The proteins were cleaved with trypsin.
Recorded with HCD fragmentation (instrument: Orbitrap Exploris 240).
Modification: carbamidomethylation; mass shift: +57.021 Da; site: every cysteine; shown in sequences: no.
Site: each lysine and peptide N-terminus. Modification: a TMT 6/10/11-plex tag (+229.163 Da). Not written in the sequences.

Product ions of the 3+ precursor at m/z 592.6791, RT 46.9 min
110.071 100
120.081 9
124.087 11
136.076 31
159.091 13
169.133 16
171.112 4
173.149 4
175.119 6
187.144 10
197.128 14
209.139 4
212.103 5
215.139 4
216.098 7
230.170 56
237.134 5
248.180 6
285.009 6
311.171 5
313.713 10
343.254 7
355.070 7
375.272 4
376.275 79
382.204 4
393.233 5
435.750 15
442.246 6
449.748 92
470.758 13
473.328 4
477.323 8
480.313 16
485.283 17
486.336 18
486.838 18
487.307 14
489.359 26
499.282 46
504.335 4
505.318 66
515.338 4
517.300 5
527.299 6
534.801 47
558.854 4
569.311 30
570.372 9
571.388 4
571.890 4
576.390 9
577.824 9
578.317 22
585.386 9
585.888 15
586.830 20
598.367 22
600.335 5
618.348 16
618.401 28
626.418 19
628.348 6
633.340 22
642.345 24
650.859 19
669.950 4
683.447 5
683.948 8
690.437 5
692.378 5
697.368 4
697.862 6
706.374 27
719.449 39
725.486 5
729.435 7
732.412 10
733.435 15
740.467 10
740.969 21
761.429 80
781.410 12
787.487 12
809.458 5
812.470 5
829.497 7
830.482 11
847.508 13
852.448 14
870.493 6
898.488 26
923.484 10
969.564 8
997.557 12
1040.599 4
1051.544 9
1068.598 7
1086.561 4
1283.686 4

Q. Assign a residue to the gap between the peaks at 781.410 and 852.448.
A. Here the gap is 71.038, a match for alanine (A) with its residue mass of 71.037.

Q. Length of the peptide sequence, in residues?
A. Number of residues: 12.

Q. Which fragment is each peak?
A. 376.275: y1 +K, 489.359: y2 +L, 626.418: y3 +H, 313.713: y3^2, 725.486: y4 +V, 517.300: b3 +MGV, 618.348: b4 +T, 781.410: b5 +Y, 852.448: b6 +A, 923.484: b7 +A, 1051.544: b8 +Q, 600.335: b4-18, 110.071: imm H, 136.076: imm Y, 230.170: intact tag

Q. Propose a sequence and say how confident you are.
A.
- MGVTYAAQVHLK, 99%

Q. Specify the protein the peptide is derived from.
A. Sarcosine dehydrogenase, mitochondrial (Sardh, Q99LB7), residues 894 to 905.